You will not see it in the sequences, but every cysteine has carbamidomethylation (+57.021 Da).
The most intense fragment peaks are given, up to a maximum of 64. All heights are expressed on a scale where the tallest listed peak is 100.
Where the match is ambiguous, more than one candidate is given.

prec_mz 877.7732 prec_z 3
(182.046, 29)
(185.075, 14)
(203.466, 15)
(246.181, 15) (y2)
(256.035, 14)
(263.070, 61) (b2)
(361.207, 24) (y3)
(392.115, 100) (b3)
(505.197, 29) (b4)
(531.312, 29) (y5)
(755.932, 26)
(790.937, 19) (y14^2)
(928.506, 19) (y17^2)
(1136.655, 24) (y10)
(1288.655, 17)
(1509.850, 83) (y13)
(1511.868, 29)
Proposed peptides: {"DM[Oxidation]ELAEATSSAPYILQNHLGIDVK": 0.90}
Calculated monoisotopic mass: 2630.2898 Da
Mass error: +3.0 ppm
Backbone bonds with an ion: 10 of 23
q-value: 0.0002
Order not shown by the fragments: D1-M2, A5-A7, T8-S10, P12-I14, L15-L19, G20-I21, V23-K24

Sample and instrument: The study's record names Ramazzottius varieornatus and Hypsibius exemplaris. Sample conditions: material: storage cells; treatment: starved 48 h. The digesting enzyme was trypsin. The measurements used Orbitrap Exploris 480 as the mass spectrometer and HCD for fragmentation.